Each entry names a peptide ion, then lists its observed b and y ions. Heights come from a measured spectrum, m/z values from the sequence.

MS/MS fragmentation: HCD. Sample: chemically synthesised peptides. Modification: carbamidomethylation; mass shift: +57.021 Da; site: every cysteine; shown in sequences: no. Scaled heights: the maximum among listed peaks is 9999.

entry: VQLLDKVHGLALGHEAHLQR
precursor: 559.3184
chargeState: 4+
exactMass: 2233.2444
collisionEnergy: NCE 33
data:
- productMz: 175.119
  rel: 2400
  label: "y1"
- productMz: 228.134
  rel: 8598
  label: "b2"
- productMz: 277.164
  rel: 1200
  label: "y4++"
- productMz: 303.178
  rel: 1300
  label: "y2"
- productMz: 312.682
  rel: 700
  label: "y5++"
- productMz: 341.218
  rel: 1300
  label: "b3"
- productMz: 377.204
  rel: 200
  label: "y6++"
- productMz: 416.262
  rel: 2400
  label: "y3"
- productMz: 445.733
  rel: 2300
  label: "y7++"
- productMz: 474.244
  rel: 1999
  label: "y8++"
- productMz: 480.260
  rel: 2500
  label: "y13+++"
- productMz: 513.283
  rel: 300
  label: "y14+++"
- productMz: 530.786
  rel: 4299
  label: "y9++"
- productMz: 553.320
  rel: 3000
  label: "y4"
- productMz: 555.981
  rel: 2099
  label: "y15+++"
- productMz: 566.305
  rel: 1999
  label: "y10++"
- productMz: 594.324
  rel: 2600
  label: "y16+++"
- productMz: 622.847
  rel: 1300
  label: "y11++"
- productMz: 624.358
  rel: 4899
  label: "y5"
- productMz: 632.018
  rel: 5097
  label: "y17+++"
- productMz: 651.357
  rel: 6298
  label: "y12++"
- productMz: 669.713
  rel: 9599
  label: "y18+++"
- productMz: 712.399
  rel: 400
  label: "y19+++"
- productMz: 719.887
  rel: 9999
  label: "y13++"
- productMz: 753.400
  rel: 4499
  label: "y6"
- productMz: 769.421
  rel: 3200
  label: "y14++"
- productMz: 833.468
  rel: 800
  label: "y15++"
- productMz: 890.459
  rel: 1400
  label: "y7"
- productMz: 890.982
  rel: 2800
  label: "y16++"
- productMz: 947.481
  rel: 4399
  label: "y8"
- productMz: 1060.565
  rel: 1200
  label: "y9"
- productMz: 1131.602
  rel: 1000
  label: "y10"
- productMz: 1301.707
  rel: 800
  label: "y12"

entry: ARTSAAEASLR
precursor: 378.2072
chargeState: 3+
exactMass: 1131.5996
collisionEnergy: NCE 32
data:
- productMz: 175.119
  rel: 4299
  label: "y1"
- productMz: 188.121
  rel: 300
  label: "y3++"
- productMz: 223.640
  rel: 200
  label: "y4++"
- productMz: 228.146
  rel: 400
  label: "b2"
- productMz: 288.203
  rel: 1800
  label: "y2"
- productMz: 329.193
  rel: 300
  label: "b3"
- productMz: 375.235
  rel: 6801
  label: "y3"
- productMz: 416.225
  rel: 2300
  label: "b4"
- productMz: 446.272
  rel: 9999
  label: "y4"
- productMz: 487.262
  rel: 8798
  label: "b5"
- productMz: 558.299
  rel: 7201
  label: "b6"
- productMz: 575.315
  rel: 5000
  label: "y5"
- productMz: 646.352
  rel: 1000
  label: "y6"
- productMz: 687.342
  rel: 2600
  label: "b7"

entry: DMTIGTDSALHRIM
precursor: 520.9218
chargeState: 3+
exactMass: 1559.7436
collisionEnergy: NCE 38
data:
- productMz: 150.058
  rel: 3300
  label: "y1"
- productMz: 247.075
  rel: 5698
  label: "b2"
- productMz: 278.655
  rel: 1000
  label: "y4++"
- productMz: 335.197
  rel: 1000
  label: "y5++"
- productMz: 348.122
  rel: 2099
  label: "b3"
- productMz: 414.231
  rel: 2700
  label: "y7++"
- productMz: 419.243
  rel: 4599
  label: "y3"
- productMz: 471.745
  rel: 900
  label: "y8++"
- productMz: 522.269
  rel: 2199
  label: "y9++"
- productMz: 550.779
  rel: 6000
  label: "y10++"
- productMz: 556.302
  rel: 9999
  label: "y4"
- productMz: 607.322
  rel: 900
  label: "y11++"
- productMz: 669.386
  rel: 6899
  label: "y5"
- productMz: 740.424
  rel: 3401
  label: "y6"
- productMz: 827.456
  rel: 5898
  label: "y7"
- productMz: 942.483
  rel: 4599
  label: "y8"
- productMz: 1043.530
  rel: 1100
  label: "y9"
- productMz: 1100.552
  rel: 7699
  label: "y10"

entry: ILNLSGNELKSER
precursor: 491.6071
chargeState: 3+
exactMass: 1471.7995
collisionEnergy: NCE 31
data:
- productMz: 175.119
  rel: 2500
  label: "y1"
- productMz: 227.175
  rel: 9999
  label: "b2"
- productMz: 304.162
  rel: 1600
  label: "y2"
- productMz: 391.194
  rel: 9799
  label: "y3"
- productMz: 438.233
  rel: 200
  label: "y7++"
- productMz: 466.743
  rel: 700
  label: "y8++"
- productMz: 510.259
  rel: 1999
  label: "y9++"
- productMz: 519.289
  rel: 400
  label: "y4"
- productMz: 566.801
  rel: 2099
  label: "y10++"
- productMz: 623.823
  rel: 9301
  label: "y11++"
- productMz: 680.365
  rel: 1800
  label: "y12++"
- productMz: 875.458
  rel: 3601
  label: "y7"
- productMz: 1019.512
  rel: 300
  label: "y9"

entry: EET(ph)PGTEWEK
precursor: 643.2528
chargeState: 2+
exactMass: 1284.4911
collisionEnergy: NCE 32
data:
- productMz: 147.113
  rel: 3701
  label: "y1"
- productMz: 259.092
  rel: 800
  label: "b2"
- productMz: 276.155
  rel: 8398
  label: "y2"
- productMz: 423.703
  rel: 5200
  label: "y7++"
- productMz: 440.106
  rel: 1300
  label: "b3"
- productMz: 462.235
  rel: 3000
  label: "y3"
- productMz: 591.277
  rel: 1899
  label: "y4"
- productMz: 692.325
  rel: 2600
  label: "y5"
- productMz: 749.346
  rel: 3899
  label: "y6"
- productMz: 846.399
  rel: 9999
  label: "y7"

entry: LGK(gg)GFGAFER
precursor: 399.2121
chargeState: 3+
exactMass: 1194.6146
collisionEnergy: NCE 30
data:
- productMz: 171.113
  rel: 700
  label: "b2"
- productMz: 175.119
  rel: 3100
  label: "y1"
- productMz: 226.119
  rel: 1600
  label: "y3++"
- productMz: 261.637
  rel: 300
  label: "y4++"
- productMz: 304.162
  rel: 3701
  label: "y2"
- productMz: 413.251
  rel: 500
  label: "b3"
- productMz: 451.230
  rel: 9999
  label: "y3"
- productMz: 470.272
  rel: 300
  label: "b4"
- productMz: 513.262
  rel: 800
  label: "y8++"
- productMz: 522.267
  rel: 2900
  label: "y4"
- productMz: 579.289
  rel: 7900
  label: "y5"
- productMz: 617.341
  rel: 800
  label: "b5"
- productMz: 674.362
  rel: 500
  label: "b6"
- productMz: 726.357
  rel: 1600
  label: "y6"
- productMz: 745.399
  rel: 200
  label: "b7"
- productMz: 783.378
  rel: 6801
  label: "y7"
- productMz: 1025.516
  rel: 100
  label: "y8"